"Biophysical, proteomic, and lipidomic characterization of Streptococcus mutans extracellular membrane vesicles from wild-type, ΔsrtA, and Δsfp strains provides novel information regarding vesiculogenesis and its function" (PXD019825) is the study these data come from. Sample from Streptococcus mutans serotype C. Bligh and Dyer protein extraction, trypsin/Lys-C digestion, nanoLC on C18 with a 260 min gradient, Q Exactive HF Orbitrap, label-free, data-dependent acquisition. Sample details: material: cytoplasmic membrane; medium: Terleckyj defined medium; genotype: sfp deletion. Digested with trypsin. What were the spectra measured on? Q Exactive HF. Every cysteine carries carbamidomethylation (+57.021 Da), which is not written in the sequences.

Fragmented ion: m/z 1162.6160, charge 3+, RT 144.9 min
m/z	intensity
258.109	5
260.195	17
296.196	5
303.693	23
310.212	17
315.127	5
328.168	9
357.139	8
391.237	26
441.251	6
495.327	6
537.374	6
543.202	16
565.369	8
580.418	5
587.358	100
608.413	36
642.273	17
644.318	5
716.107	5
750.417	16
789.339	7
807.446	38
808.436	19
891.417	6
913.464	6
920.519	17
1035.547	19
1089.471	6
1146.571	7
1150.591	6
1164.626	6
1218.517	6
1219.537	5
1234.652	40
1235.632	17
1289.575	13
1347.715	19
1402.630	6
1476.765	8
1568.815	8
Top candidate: AKVPVIPGSDGEVFTAQEALEIAQDIGYPVMLK [very likely, 90%]
Modifications: none
Formula: C158H253N37O49S
Calculated mass: 3484.8164 Da
Precursor error: +2.8 ppm
Matched intensity: 74%
Bond coverage: 15 of 32
Neutral mass: 3484.826 Da
Peak labels:
QE internal 258.109
y2 260.195
b6-NH3^2 296.196
PVI internal 310.212
AQD internal 315.127
PVM internal 328.168
PGSD internal 357.139
y3 391.237
PVML internal 441.251
b5 495.327
PGSDGE internal 543.202
a6 580.418
y5 587.358
b6 608.413
y6 750.417
y7 807.446
b18^2 913.464
y8 920.519
y9 1035.547
y10-NH3 1146.571
b12 1150.591
y11 1234.652
y12 1347.715
y13 1476.765
b16 1568.815